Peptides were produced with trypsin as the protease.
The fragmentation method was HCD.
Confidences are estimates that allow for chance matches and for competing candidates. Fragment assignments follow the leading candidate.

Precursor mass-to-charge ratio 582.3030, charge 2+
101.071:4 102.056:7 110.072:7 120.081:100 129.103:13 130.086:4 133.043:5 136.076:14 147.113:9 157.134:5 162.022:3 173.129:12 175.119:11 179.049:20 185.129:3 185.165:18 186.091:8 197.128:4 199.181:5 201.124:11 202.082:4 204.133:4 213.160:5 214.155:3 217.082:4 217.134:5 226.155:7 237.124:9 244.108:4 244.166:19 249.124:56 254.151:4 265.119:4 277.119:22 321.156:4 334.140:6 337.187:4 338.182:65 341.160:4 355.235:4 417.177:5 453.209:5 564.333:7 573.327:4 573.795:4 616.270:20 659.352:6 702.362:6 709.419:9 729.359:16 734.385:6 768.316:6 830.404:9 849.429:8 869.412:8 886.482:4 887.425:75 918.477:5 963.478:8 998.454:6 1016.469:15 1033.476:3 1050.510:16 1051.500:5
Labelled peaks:
E immonium	102.056
F immonium	120.081
y1-18	129.103
y1-17	130.086
y1	147.113
a2	173.129
b2	201.124
y2-18	226.155
y2	244.166
y5	573.327
precursor-17(2+)	573.795
y6	702.362
y7	849.429
y8	963.478
y9-17	1033.476
y9	1050.510
Top hit: ISNFEDTLPK (confidence 99%)
Modifications: none | Molecular formula: C52H82N12O18 | Error: +3.8 ppm | Precursor neutral mass: 1162.591 Da | Order not fixed by the main ion series: D6-L8
Likely also present: FEGTIYDYR/2 at m/z 582.27, with y1 175.119, b2 277.119, b3 334.140, y2 338.182, y3 453.209, y4 616.270, y5 729.359, y6 830.404, y7 887.425, y8 1016.469